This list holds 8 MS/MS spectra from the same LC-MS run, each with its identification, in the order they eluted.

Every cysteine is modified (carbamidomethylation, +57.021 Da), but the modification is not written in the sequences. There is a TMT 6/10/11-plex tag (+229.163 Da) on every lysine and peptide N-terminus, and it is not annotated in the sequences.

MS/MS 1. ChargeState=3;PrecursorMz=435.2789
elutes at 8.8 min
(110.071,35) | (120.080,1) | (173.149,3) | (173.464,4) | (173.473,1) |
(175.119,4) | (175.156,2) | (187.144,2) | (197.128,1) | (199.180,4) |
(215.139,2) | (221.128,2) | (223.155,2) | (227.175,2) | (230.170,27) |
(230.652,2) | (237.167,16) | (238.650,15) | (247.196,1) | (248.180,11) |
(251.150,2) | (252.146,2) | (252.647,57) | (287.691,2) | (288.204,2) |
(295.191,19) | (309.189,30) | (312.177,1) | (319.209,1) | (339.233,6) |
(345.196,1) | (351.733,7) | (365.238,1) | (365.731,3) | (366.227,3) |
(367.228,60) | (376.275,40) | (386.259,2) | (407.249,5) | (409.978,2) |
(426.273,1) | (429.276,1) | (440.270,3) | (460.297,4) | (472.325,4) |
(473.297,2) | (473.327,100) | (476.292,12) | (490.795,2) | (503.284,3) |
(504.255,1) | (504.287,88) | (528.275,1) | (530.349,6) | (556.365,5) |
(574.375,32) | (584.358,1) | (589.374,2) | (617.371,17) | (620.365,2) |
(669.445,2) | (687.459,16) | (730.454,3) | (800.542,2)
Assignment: HHLITPK 0.99
Calculated monoisotopic mass: 1302.8178 Da
Matched intensity: 83%
Ions assigned:
376.275: y1
473.327: y2
237.167: y2 2+
574.375: y3
287.691: y3 2+
687.459: y4
800.542: y5
367.228: b1
504.287: b2
252.647: b2 2+
617.371: b3
309.189: b3 2+
730.454: b4
365.731: b4 2+
556.365: y3-H2O
669.445: y4-H2O
460.297: y6-H2O 2+
407.249: b5-H2O 2+
339.233: a1
476.292: a2
589.374: a3
429.276: precursor-H2O 3+
187.144: internal-IT-CO
197.128: internal-IT-H2O
199.180: internal-LI-CO
215.139: internal-IT
223.155: internal-HL-CO
227.175: internal-LI
251.150: internal-HL
110.071: imm H
230.170: intact tag

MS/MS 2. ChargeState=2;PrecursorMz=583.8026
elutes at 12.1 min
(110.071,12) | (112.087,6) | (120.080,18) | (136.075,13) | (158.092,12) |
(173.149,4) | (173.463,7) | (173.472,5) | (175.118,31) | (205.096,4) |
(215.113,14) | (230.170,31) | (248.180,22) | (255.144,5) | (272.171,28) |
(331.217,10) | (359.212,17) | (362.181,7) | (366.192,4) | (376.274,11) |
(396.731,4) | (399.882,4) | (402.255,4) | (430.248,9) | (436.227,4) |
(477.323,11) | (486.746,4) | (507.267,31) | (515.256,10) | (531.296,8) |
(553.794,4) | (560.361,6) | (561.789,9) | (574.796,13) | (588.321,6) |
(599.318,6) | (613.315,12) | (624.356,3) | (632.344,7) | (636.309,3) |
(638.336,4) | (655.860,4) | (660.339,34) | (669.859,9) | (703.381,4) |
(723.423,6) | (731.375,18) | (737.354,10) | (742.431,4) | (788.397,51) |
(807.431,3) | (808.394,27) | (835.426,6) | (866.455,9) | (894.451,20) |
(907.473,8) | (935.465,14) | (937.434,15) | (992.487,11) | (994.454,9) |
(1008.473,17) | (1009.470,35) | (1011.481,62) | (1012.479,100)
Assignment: EATEAGFGR 0.99
Calculated monoisotopic mass: 1165.5930 Da
Matched intensity: 45%
Ions assigned:
175.118: y1
436.227: y4
507.267: y5
636.309: y6
737.354: y7
808.394: y8
359.212: b1
430.248: b2
531.296: b3
660.339: b4
731.375: b5
788.397: b6
935.465: b7
992.487: b8
158.092: y1-NH3
215.113: y2-NH3
362.181: y3-NH3
331.217: a1
402.255: a2
632.344: a4
703.381: a5
907.473: a7
574.796: precursor-H2O 2+
112.087: imm R-NH3
120.080: imm F
230.170: intact tag

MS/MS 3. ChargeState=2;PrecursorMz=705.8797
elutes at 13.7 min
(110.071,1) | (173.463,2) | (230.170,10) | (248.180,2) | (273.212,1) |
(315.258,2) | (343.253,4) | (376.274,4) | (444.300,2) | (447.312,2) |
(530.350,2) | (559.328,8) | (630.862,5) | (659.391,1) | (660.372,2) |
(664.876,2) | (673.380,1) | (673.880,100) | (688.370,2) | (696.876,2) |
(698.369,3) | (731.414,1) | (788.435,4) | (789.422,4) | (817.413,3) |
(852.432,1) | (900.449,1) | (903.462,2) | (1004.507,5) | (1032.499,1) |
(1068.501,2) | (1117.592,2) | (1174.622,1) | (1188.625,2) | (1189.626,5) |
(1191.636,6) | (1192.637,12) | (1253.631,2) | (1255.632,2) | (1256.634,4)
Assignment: LTDEEM[Oxidation]AK 0.90
Calculated monoisotopic mass: 1409.7478 Da
Matched intensity: 74%
Ions assigned:
376.274: y1
447.312: y2
852.432: y5
1068.501: y7
343.253: b1
444.300: b2
559.328: b3
688.370: b4
817.413: b5
530.350: y3-CH4SO
659.391: y4-CH4SO
788.435: y5-CH4SO
903.462: y6-CH4SO
1004.507: y7-CH4SO
900.449: b6-CH4SO
315.258: a1
660.372: a4
789.422: a5
673.880: precursor-CH4SO 2+
696.876: precursor-H2O 2+
230.170: intact tag

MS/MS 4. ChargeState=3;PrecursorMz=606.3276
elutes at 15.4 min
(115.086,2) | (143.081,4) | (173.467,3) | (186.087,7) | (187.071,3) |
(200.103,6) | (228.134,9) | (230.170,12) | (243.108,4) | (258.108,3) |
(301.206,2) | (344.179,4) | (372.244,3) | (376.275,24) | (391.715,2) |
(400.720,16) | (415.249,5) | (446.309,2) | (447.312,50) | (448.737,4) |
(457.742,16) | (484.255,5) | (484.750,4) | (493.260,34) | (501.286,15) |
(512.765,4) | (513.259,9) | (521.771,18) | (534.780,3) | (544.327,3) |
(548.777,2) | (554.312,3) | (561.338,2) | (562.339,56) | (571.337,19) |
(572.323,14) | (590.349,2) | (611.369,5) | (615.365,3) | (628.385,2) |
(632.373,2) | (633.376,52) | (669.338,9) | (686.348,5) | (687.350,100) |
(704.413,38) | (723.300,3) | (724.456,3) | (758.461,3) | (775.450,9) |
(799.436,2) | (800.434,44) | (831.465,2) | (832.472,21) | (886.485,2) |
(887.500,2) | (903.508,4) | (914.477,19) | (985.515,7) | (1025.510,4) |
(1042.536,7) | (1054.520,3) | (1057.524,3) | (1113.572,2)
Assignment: AAEADLNAGAAADAK 0.99
Calculated monoisotopic mass: 1815.9732 Da
Matched intensity: 74%
Ions assigned:
376.275: y1
447.312: y2
562.339: y3
633.376: y4
704.413: y5
775.450: y6
832.472: y7
903.508: y8
301.206: b1
372.244: b2
501.286: b3
572.323: b4
687.350: b5
800.434: b6
914.477: b7
985.515: b8
1042.536: b9
1113.572: b10
544.327: y3-H2O
615.365: y4-H2O
886.485: y8-NH3
554.312: b4-H2O
669.338: b5-H2O
1025.510: b9-NH3
115.086: internal-AA-CO
143.081: internal-AA
186.087: internal-NA
187.071: internal-AD
200.103: internal-AGA
228.134: internal-LN
243.108: internal-NAG
258.108: internal-AAD
230.170: intact tag

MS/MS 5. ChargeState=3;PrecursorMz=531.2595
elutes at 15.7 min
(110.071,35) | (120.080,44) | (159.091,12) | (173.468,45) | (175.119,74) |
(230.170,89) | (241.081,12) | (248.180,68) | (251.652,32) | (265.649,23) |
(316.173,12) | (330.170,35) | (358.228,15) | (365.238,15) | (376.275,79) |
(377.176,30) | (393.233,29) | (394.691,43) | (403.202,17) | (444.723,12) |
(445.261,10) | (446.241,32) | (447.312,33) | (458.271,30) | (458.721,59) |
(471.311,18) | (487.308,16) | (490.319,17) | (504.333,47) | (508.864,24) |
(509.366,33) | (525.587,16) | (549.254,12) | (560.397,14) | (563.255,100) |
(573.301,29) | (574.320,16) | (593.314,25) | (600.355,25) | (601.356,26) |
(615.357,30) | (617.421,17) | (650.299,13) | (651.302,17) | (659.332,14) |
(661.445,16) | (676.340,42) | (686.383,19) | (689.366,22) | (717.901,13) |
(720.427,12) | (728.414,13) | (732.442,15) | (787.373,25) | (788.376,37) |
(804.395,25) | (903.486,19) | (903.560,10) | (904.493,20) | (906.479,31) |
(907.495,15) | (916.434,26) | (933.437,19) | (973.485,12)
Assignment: YHEEQIWSDR 0.99
Calculated monoisotopic mass: 1590.7630 Da
Matched intensity: 42%
Ions assigned:
175.119: y1
377.176: y3
563.255: y4
676.340: y5
804.395: y6
933.437: y7
393.233: b1
265.649: b2 2+
659.332: b3
330.170: b3 2+
788.376: b4
394.691: b4 2+
916.434: b5
458.721: b5 2+
787.373: y6-NH3
365.238: a1
525.587: precursor-NH3 3+
110.071: imm H
159.091: imm W
230.170: intact tag

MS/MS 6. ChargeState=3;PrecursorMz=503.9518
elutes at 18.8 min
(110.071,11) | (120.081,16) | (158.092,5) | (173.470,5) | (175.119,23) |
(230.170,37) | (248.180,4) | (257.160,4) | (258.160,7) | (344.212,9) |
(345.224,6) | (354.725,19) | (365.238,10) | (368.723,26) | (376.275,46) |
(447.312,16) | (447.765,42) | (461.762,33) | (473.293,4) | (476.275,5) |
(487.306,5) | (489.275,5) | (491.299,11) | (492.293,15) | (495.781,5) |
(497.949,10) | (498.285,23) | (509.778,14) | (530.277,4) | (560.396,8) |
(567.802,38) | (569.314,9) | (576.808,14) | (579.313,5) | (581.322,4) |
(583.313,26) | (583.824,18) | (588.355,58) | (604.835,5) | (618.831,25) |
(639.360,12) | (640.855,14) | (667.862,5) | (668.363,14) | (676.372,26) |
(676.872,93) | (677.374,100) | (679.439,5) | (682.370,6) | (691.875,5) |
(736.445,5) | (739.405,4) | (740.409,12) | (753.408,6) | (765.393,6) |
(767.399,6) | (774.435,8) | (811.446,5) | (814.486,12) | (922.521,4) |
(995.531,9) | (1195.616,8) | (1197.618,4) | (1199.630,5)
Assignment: ERPSATFFAVR 0.99
Calculated monoisotopic mass: 1508.8303 Da
Matched intensity: 31%
Ions assigned:
175.119: y1
345.224: y3
492.293: y4
639.360: y5
740.409: y6
811.446: y7
995.531: y9
258.160: b2 2+
509.778: b7 2+
583.313: b8 2+
618.831: b9 2+
668.363: b10 2+
158.092: y1-NH3
257.160: y2-NH3
567.802: y10-NH3 2+
498.285: b2-NH3
682.370: b4-NH3
753.408: b5-NH3
497.949: precursor-H2O 3+
120.081: imm F
230.170: intact tag

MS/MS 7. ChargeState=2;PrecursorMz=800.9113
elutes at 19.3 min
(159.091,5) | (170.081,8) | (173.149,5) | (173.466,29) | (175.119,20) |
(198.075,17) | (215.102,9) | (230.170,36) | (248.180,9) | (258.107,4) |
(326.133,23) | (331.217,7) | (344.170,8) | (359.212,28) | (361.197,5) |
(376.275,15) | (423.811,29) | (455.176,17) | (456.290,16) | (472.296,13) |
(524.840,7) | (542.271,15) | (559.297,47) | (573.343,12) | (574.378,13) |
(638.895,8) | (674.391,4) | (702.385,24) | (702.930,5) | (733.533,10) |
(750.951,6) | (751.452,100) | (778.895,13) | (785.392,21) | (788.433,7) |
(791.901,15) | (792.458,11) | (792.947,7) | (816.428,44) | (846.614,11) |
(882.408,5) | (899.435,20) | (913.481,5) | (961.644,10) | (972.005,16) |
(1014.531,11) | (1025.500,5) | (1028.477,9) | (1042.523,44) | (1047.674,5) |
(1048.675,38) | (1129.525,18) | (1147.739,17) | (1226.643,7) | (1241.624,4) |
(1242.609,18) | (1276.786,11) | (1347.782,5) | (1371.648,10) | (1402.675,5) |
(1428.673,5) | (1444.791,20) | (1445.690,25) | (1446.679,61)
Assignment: ELTENPEPTWR 0.99
Calculated monoisotopic mass: 1599.8096 Da
Matched intensity: 42%
Ions assigned:
175.119: y1
361.197: y2
559.297: y4
785.392: y6
899.435: y7
1028.477: y8
1129.525: y9
1242.609: y10
359.212: b1
472.296: b2
573.343: b3
702.385: b4
816.428: b5
913.481: b6
1042.523: b7
344.170: y2-NH3
542.271: y4-NH3
882.408: y7-NH3
1025.500: b7-NH3
331.217: a1
674.391: a4
788.433: a5
1014.531: a7
791.901: precursor-H2O 2+
159.091: imm W
230.170: intact tag

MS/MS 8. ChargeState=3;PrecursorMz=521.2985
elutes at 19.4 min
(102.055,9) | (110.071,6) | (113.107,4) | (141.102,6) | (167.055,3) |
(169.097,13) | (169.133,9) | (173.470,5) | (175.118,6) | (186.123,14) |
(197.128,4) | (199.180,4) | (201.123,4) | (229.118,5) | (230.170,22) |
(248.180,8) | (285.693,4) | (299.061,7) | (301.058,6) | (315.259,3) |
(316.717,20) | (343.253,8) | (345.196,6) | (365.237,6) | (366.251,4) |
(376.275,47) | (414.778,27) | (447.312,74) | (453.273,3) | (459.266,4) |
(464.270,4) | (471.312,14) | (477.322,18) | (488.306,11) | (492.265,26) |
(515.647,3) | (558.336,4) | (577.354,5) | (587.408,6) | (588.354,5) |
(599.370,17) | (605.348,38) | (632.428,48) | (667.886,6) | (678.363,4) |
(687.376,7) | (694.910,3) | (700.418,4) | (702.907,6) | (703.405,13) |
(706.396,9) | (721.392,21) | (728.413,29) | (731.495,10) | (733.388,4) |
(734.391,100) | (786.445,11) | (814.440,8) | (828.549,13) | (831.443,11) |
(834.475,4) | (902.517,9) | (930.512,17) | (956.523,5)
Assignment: IQQELDETK 0.99
Calculated monoisotopic mass: 1560.8765 Da
Matched intensity: 24%
Ions assigned:
376.275: y1
477.322: y2
721.392: y4
834.475: y5
343.253: b1
471.312: b2
599.370: b3
728.413: b4
956.523: b6
588.354: y3-H2O
315.259: a1
700.418: a4
102.055: imm E
230.170: intact tag

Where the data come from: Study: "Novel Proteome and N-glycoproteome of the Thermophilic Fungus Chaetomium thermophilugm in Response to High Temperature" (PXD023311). Source organism: Thermochaetoides thermophila. Sample conditions: strain: CGMCC 3.17990; material: mycelium; medium: CCM medium; time: 3 days growth; temperature: 30, 50 and 55 °C mixed in one TMT set; fraction: 4. Protease used: trypsin. Setup: Q Exactive Plus, HCD.